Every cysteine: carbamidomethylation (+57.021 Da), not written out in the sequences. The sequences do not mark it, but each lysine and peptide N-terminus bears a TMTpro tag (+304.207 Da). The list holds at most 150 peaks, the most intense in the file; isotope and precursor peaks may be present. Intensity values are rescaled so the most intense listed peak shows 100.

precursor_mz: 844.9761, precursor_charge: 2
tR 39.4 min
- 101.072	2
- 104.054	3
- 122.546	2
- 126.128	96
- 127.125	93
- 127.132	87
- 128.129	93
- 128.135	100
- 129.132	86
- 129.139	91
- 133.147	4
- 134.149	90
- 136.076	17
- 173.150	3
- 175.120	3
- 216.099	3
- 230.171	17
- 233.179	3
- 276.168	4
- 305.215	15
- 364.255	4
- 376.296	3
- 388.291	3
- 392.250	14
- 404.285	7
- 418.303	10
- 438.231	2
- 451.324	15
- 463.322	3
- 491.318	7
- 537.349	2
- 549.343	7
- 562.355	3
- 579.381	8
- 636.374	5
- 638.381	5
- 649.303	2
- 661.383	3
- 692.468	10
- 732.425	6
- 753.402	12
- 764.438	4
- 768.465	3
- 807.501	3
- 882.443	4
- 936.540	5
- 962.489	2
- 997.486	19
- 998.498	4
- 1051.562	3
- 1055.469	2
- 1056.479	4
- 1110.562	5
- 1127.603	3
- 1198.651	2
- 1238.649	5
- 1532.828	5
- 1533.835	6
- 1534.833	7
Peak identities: 451.32 is y1 +K; 579.38 is y2 +Q; 692.47 is y3 +L; 807.50 is y4 +D; 936.54 is y5 +E; 1051.56 is y6 +D; 1198.65 is y7 +F; 392.25 is b1 +S; 491.32 is b2 +V; 638.38 is b3 +F; 753.40 is b4 +D; 882.44 is b5 +E; 997.49 is b6 +D; 1110.56 is b7 +L; 1238.65 is b8 +Q; 562.36 is y2-NH3; 364.26 is a1; 463.32 is a2; 101.07 is imm. Q; 305.22 is whole tag; 126.13 is reporter ion; 127.13 is reporter ion; 127.13 is reporter ion; 128.13 is reporter ion; 128.14 is reporter ion; 129.13 is reporter ion; 129.14 is reporter ion; 133.15 is reporter ion; 134.15 is reporter ion; 998.50 is b6 isotope
Proposed peptides:
#1 SVFDEDLQK	99%
Calculated mass: 1687.9278 Da
Precursor mass error: +5.8 ppm
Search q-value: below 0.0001
Protein match: Protein phosphatase 1 regulatory subunit 21 (Ppp1r21, Q3TDD9)
Protein's organism: Mus musculus
Precursor neutral mass: 1687.938 Da
Residues whose order the peaks leave open: none

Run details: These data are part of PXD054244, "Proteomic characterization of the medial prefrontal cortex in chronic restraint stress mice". The sample material stems from Mus musculus. Sample conditions: material: medial prefrontal cortex. Enzyme used for proteolysis: trypsin. The peptides were measured on Orbitrap Fusion Lumos.